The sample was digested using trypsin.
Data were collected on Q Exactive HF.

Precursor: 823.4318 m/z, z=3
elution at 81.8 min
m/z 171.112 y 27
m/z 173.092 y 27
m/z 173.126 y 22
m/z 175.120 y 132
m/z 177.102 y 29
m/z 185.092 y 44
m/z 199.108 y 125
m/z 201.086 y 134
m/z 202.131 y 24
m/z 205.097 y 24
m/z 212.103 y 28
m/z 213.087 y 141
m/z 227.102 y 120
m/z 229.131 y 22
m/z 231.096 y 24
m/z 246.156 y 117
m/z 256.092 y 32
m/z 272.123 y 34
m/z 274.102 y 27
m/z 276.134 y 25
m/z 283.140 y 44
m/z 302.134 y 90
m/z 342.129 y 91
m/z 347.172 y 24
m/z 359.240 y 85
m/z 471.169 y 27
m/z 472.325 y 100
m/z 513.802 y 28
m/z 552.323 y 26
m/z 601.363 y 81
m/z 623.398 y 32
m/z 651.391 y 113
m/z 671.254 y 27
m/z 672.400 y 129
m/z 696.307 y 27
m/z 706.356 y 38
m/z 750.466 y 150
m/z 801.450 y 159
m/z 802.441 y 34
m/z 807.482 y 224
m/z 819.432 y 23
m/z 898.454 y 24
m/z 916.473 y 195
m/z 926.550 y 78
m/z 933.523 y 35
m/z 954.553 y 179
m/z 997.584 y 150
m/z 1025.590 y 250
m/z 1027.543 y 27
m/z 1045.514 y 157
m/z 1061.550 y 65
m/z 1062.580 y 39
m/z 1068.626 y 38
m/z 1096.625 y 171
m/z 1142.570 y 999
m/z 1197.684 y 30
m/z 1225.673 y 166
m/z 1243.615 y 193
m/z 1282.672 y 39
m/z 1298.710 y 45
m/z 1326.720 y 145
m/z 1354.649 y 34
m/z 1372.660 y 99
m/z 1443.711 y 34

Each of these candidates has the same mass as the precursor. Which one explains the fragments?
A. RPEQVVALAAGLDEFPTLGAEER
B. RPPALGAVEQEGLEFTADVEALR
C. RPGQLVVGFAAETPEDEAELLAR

C, sequence RPGQLVVGFAAETPEDEAELLAR.

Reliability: 99%
Peak annotations: y10 at 1142.57, b10 at 1025.59, b8 at 807.48, y8 at 916.47, y11 at 1243.62, b9 at 954.55, b11 at 1096.63, b12 at 1225.67, y7 at 801.45, y9 at 1045.51, b7 at 750.47, b13 at 1326.72, internal ET-H2O at 213.09, internal AE at 201.09, y1 at 175.12, y6 at 672.40, internal TP at 199.11, internal PE at 227.10, y2 at 246.16, b6 at 651.39, y4 at 472.33, y12 at 1372.66, internal PED at 342.13, internal AET at 302.13, y3 at 359.24, y5 at 601.36, internal PGQ at 283.14, a11 at 1068.63, y12-H2O at 1354.65, internal AAE at 272.12, y13 at 1443.71, a6 at 623.40, internal GF-CO at 177.10, internal AE-CO at 173.09, internal TP-CO at 171.11, internal PEDEAE at 671.25, b5 at 552.32, internal GFA at 276.13, y8-H2O at 898.45, internal GFAA at 347.17, internal GF at 205.10, internal ET at 231.10, y2-NH3 at 229.13